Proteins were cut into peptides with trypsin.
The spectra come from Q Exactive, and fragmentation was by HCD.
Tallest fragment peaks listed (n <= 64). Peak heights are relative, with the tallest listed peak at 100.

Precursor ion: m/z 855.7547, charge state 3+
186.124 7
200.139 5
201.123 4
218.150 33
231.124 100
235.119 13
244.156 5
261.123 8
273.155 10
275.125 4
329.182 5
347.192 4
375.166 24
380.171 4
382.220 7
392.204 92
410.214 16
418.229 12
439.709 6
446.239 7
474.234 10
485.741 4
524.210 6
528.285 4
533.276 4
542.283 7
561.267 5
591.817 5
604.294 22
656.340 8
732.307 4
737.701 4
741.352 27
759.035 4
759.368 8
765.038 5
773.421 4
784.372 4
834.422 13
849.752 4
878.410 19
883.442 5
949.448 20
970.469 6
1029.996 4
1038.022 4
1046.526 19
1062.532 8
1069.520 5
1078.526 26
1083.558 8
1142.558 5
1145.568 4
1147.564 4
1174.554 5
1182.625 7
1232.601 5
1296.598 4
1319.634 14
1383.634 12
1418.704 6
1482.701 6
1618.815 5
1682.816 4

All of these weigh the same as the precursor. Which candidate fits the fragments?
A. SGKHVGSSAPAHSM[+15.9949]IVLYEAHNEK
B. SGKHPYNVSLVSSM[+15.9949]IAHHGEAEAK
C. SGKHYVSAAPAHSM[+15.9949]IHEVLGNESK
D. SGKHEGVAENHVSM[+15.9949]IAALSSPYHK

Choose B, SGKHPYNVSLVSSM[+15.9949]IAHHGEAEAK. b and y ions that find a matching peak: 4 for A, 26 for B, 5 for C and 3 for D.

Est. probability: 0.99
Fragment ions:
186.124	int GK
200.139	y2-H2O+
201.123	y2-NH3+
218.150	y2+
235.119	int HP
261.123	int PY
273.155	b3+
275.125	int HH
329.182	y3-H2O+
347.192	y3+
375.166	int PYN
382.220	a4+
392.204	b4-H2O+
410.214	b4+
418.229	y4+
439.709	y8++
474.234	int PYNV
485.741	b9++
533.276	b10-H2O++
542.283	b10++
561.267	int PYNVS
591.817	b11++
604.294	y6+
741.352	y7+
765.038	y21+++
784.372	b7+
834.422	prec-CH4SO+++
849.752	prec-H2O+++
878.410	y8+
883.442	b8+
949.448	y9+
970.469	b9+
1029.996	y19++
1046.526	y20-CH4SO++
1062.532	y10+
1069.520	y20-H2O++
1078.526	y20++
1083.558	b10+
1145.568	y11-CH4SO+
1174.554	b22++
1182.625	b11+
1232.601	y12-CH4SO+
1296.598	y12+
1319.634	y13-CH4SO+
1383.634	y13+
1418.704	y14-CH4SO+
1482.701	y14+
1618.815	y16-CH4SO+
1682.816	y16+